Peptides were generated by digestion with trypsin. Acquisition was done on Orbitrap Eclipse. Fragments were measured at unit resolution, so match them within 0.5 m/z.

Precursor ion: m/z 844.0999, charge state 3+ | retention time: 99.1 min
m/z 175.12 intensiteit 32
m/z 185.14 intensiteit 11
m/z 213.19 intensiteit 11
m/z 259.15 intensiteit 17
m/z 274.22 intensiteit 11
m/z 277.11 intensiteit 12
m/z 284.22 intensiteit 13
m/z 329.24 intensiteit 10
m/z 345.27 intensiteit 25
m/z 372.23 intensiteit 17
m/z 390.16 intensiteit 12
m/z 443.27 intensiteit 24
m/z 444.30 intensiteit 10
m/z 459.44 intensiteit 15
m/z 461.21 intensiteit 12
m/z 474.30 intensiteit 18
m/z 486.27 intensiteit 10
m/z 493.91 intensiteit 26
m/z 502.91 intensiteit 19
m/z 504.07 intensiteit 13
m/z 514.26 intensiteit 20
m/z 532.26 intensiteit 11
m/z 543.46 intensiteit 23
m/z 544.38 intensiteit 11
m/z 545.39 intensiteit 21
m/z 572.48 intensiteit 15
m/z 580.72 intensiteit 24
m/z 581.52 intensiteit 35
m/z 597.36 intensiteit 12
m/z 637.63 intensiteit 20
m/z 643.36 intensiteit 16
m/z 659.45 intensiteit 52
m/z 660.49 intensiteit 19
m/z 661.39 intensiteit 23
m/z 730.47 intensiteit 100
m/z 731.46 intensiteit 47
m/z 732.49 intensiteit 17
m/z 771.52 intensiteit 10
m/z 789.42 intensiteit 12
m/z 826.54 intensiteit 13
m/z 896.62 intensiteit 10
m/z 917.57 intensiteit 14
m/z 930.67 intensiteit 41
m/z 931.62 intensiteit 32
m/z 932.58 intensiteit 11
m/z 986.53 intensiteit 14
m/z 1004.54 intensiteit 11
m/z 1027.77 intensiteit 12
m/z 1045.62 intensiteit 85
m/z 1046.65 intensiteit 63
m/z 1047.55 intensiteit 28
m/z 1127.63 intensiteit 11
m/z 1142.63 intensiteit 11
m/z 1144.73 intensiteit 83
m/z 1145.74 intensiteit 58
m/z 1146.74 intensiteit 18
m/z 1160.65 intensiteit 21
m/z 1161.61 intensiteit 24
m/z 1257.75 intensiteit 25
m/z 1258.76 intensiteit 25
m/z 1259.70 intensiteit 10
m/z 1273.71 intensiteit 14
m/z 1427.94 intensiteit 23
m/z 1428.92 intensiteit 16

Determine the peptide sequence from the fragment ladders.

Neutral precursor mass: 2529.278 Da, from m/z 844.0999 at charge 3+.

y series, C-terminal residue first, counted from water plus a proton (19.018):
y1 175.12: +156.10 = R
y2 274.22: +99.10 = V
y3 345.27: +71.05 = A
y4 474.30: +129.03 = E
y5 545.39: +71.09 = A
y6 659.45: +114.06 = N
y7 730.47: +71.02 = A
y9 930.67: +200.20 = a gap that may be A + E, or L/I + S, or T + V (this step gives no order)
y10 1045.62: +114.95 = D
y11 1144.73: +99.11 = V
y12 1257.75: +113.02 = L/I
y14 1427.94: +170.19 = a gap that may be A + V, or G + L/I (this step gives no order)
From the final y ion to the whole peptide (MH+): 1102.35 = residues left unassigned

b series, reading in from the N-terminus, initial value a proton (1.007):
b2 277.11: +276.10 = a gap that may be E + F, or E + M(+15.99), or L/I + Y (this step gives no order)
b3 390.16: +113.05 = L/I
b4 461.21: +71.05 = A
b5 532.26: +71.05 = A
b6 661.39: +129.13 = E
b7 789.42: +128.03 = K/Q
b8 917.57: +128.15 = K/Q
b9 1004.54: +86.97 = S
b ion 1160.65: +156.11 = a gap that may be R, or G + V (this step gives no order)
b ion 1273.71: +113.06 = L/I

Between the cleavages of b 1004.54 and y 1427.94, by the precursor mass: 98.81 = V
Between the cleavages of b 1160.65 and y 1427.94, by the precursor mass: 57.30 = G

Partial sequence: {276.10}LAAE(K/Q)(K/Q)SVGLLVD{200.20}ANAEAVR. Each L may be isoleucine.

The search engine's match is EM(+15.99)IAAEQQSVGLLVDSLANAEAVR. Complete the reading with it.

276.10 Da is EM(+15.99), whose residues add up to 276.078.
200.20 Da is SL, whose residues add up to 200.116.
Whole peptide: calculated 2529.274 Da, measured 2529.278.

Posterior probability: 99%
Peak identities: y(1) 175.12; b(2)-H2O 259.15; y(2) 274.22; b(2) 277.11; y(3) 345.27; b(3)-H2O 372.23; b(3) 390.16; b(4)-H2O 443.27; b(4) 461.21; y(4) 474.30; b(5) 532.26; y(5) 545.39; b(12)(2+) 637.63; b(6)-H2O 643.36; y(6) 659.45; y(6) 13C 660.49; b(6) 661.39; y(7) 730.47; y(7) 13C 731.46; b(7)-H2O 771.52; b(7) 789.42; y(8)-NH3 826.54; b(8) 917.57; y(9) 930.67; b(9)-H2O 986.53; b(9) 1004.54; y(10) 1045.62; y(10) 13C 1046.65; y(11)-NH3 or y(22)(2+) 1127.63; b(11)-H2O 1142.63; y(11) 1144.73; y(11) 13C 1145.74; b(11) 1160.65; y(12) 1257.75; b(12) 1273.71; y(14) 1427.94; y(14) 13C 1428.92